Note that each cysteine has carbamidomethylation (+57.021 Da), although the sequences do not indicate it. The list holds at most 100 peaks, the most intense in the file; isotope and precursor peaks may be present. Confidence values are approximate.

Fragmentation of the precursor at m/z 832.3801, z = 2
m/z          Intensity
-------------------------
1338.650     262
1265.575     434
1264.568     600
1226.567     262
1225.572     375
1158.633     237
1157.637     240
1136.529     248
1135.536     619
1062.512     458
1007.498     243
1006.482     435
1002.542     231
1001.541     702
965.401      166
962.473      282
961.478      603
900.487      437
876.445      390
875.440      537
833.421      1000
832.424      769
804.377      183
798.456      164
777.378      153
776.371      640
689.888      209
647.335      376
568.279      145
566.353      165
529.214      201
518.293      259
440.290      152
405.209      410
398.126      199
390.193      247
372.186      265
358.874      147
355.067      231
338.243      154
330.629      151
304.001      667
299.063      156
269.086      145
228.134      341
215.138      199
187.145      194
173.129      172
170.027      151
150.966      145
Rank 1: GDGGLEEMVEELNSGK
Estimated probability: 0.99
Calculated monoisotopic mass: 1662.7407 Da
Precursor mass error: +3.0 ppm
Share of listed intensity explained: 36%
Bonds covered: 8 of 15
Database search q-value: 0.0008
From protein: Drebrin-like b (dbnlb, F1QIB3)
Position in protein: 46-61
Organism: Danio rerio
Neutral mass: 1662.746 Da
Residues whose order the peaks leave open: G1-L5, N13-K16
Labelled peaks: 228.134: internal GGL, 269.086: b(4)-H2O, 372.186: internal LNSG, 405.209: y(4), 518.293: y(5), 568.279: y(10)++, 647.335: y(6), 776.371: y(7), 777.378: y(7) isotope, 875.440: y(8), 876.445: y(8) isotope, 1006.482: y(9), 1135.536: y(10), 1264.568: y(11), 1265.575: y(11) isotope

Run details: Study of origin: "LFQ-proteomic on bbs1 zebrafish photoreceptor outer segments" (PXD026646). This sample is of Danio rerio origin. The sample was digested using trypsin. For these measurements the instrument was Q Exactive HF and fragmentation was done by HCD.